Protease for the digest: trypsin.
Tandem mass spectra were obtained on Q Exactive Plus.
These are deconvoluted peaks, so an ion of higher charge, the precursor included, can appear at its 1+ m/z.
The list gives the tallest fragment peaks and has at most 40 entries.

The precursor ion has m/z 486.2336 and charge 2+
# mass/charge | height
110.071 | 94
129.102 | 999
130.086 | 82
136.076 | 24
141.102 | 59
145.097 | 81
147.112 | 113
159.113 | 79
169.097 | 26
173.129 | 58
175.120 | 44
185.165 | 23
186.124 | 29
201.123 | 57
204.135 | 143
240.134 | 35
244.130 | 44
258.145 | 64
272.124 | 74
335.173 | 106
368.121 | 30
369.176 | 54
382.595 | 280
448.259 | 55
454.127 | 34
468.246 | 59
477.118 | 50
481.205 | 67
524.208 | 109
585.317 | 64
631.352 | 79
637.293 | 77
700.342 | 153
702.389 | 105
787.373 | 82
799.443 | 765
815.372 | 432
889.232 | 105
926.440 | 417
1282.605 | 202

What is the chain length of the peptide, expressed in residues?
8 amino acid residues.

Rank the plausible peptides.
(+57.02)-VDDHLMGK, probability 0.85; alternatively something unlisted, probability 0.15

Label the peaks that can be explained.
y1	147.112
y2	204.135
y3	335.173
y4	448.259
y5	585.317
y6	700.342
y7	815.372
b2	272.124
b4	524.208
b5	637.293
y1-17	130.086
y2-18	186.124
a1	129.102
a2	244.130
internal-DDH	368.121
internal-DDHL	481.205
H immonium	110.071